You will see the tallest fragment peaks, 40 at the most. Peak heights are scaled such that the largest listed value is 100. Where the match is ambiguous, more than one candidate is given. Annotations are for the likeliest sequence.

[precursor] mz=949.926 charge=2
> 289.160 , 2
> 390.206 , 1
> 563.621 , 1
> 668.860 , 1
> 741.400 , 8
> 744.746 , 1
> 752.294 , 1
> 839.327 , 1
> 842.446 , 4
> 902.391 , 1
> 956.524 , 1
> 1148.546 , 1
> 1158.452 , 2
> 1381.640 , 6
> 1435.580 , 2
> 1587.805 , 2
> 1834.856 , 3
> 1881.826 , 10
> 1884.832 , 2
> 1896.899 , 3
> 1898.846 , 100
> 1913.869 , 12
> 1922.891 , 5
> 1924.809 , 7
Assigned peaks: 289.160 = y(2) | 741.400 = y(6) | 842.446 = y(7) | 752.294 = b(7) | 839.327 = b(8) | 1158.452 = b(11) | 1898.846 = precursor
Sequences that fit:
1. VGNFSSC[Carbamidomethyl]SAM[Oxidation]TPQNLNR (prob. 0.90)
Calculated monoisotopic mass: 1897.8411 Da
Intensity explained: 66%
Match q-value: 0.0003
Residues the ladder does not order: V1-C7, A9-M10, P12-L15, N16-R17

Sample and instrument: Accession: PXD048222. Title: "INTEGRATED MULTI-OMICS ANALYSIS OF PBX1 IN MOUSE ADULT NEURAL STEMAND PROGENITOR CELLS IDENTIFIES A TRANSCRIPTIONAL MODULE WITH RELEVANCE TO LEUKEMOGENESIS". Taxon: Mus musculus. Cleavage enzyme: trypsin. The peptides were measured on timsTOF Pro 2. Fragment m/z values are singly charged equivalents where a charge could be assigned, and as recorded otherwise.